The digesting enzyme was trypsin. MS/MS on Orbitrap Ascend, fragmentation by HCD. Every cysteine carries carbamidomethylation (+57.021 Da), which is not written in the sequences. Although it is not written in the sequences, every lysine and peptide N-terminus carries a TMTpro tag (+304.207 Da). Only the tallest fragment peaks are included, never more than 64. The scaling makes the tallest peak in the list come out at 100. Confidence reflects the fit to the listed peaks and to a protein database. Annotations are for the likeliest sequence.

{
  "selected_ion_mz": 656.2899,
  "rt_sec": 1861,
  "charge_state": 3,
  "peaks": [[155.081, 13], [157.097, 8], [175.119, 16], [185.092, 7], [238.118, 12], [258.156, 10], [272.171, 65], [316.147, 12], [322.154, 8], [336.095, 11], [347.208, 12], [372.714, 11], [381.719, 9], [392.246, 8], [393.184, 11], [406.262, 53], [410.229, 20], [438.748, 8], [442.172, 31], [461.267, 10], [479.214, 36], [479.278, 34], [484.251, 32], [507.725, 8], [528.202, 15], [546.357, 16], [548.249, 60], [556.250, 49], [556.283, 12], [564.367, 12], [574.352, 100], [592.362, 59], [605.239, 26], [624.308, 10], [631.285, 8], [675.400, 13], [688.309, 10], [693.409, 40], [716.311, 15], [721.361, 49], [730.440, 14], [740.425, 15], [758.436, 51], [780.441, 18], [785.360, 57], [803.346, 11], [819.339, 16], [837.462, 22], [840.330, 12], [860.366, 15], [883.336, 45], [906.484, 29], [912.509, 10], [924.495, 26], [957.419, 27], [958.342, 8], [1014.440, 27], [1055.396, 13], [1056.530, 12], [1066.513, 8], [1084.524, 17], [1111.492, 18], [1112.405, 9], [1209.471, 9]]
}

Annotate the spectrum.
PG internal 155.081, y1+ 175.119, y2-CH4SO+ 258.156, y5-H3PO4++ 316.147, y2+ 322.154, PGT(ph) internal 336.095, b1+ 392.246, y7-H3PO4++ 393.184, y7++ 442.172, b2-H2O+ 461.267, b2+ 479.278, y4-CH4SO+ 484.251, y4+ 548.249, a3+ 564.367, b3-H2O+ 574.352, b3+ 592.362, y5-H3PO4+ 631.285, b4-H2O+ 675.400, y6-H3PO4+ 688.309, b4+ 693.409, b5+ 780.441, y7-H3PO4+ 785.360, y7-CH4SO+ 819.339, b6+ 837.462, y7+ 883.336, b7-H2O+ 906.484, b7+ 924.495, a8+ 1056.530, b8-H2O+ 1066.513, b8+ 1084.524

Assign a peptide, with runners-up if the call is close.
SSITSGSCPGT(ph)PEM(ox)R - 0.99